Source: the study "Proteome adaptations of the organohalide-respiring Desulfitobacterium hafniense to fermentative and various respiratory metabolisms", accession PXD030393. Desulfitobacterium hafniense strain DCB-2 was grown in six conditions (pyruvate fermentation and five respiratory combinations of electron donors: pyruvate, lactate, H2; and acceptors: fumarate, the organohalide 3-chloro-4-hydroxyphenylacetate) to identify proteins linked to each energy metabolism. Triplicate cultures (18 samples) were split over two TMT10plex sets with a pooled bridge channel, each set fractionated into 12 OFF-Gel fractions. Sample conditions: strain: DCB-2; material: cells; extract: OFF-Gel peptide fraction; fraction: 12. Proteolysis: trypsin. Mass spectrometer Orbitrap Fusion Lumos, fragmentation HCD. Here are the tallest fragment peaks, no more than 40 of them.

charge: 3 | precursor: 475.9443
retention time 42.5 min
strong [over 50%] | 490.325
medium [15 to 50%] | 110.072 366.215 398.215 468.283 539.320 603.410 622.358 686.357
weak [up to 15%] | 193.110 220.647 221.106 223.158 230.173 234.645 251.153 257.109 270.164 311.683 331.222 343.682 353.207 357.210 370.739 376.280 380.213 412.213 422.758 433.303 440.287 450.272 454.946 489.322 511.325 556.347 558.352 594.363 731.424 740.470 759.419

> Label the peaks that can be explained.
376.280,y1 +K(+229.16)
433.303,y2 +G
490.325,y3 +G
603.410,y4 +I
740.470,y5 +H
370.739,y5^2
331.222,b1 +(+229.16)-T
468.283,b2 +H
234.645,b2^2
539.320,b3 +A
270.164,b3^2
686.357,b4 +M(+15.99)
343.682,b4^2
412.213,b5^2 +H
450.272,b2-18
622.358,b4-64
759.419,b5-64
440.287,a2
511.325,a3
223.158,int HI-28
251.153,int HI
110.072,imm. H
230.173,tag ion

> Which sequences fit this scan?
1) (+229.16)-THAM(+15.99)HIGGK(+229.16) - secure

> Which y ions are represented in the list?
y1, y2, y3, y4 and y5.

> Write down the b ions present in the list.
b1, b2, b3, b4 and b5.

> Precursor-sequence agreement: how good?
theoretical_mz=475.9394; error=+10.3 ppm.